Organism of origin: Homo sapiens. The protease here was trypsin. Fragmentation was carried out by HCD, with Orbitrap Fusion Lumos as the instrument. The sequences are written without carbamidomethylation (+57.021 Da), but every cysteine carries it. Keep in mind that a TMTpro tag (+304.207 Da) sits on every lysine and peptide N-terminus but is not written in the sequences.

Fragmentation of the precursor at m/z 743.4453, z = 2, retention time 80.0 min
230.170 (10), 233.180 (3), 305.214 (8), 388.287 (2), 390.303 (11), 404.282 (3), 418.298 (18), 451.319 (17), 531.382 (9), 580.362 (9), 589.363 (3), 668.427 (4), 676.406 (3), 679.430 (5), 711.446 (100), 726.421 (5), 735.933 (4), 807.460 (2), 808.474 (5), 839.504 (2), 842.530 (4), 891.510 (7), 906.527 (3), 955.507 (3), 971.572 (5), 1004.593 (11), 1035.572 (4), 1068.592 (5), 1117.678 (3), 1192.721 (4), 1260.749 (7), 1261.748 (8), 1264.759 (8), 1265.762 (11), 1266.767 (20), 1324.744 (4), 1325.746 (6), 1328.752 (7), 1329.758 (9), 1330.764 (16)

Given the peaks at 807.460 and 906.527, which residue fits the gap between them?
Spacing 99.067 -> valine (V), residue mass 99.068.

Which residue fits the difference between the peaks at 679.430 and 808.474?
Here the gap is 129.044, a match for glutamate (E) with its residue mass of 129.043.

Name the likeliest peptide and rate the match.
{"ILM(ox)EVEK": 0.99}

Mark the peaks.
cleaved tag at 305.214; a1 at 390.303; b1 at 418.298; y1 at 451.319; b2 at 531.382; y2 at 580.362; y3 at 679.430; p-CH4SO++ at 711.446; b4 at 807.460; y4 at 808.474; b5-CH4SO at 842.530; y5-CH4SO at 891.510; b5 at 906.527; y5 at 955.507; b6-CH4SO at 971.572; y6-CH4SO at 1004.593; b6 at 1035.572; y6 at 1068.592

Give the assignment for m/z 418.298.
At m/z 418.298 the ion is b1, which denotes the first residue (I), charge 1+.

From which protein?
Putative RNA-binding protein Luc7-like 1 (LUC7L, Q9NQ29), residues 155 to 161.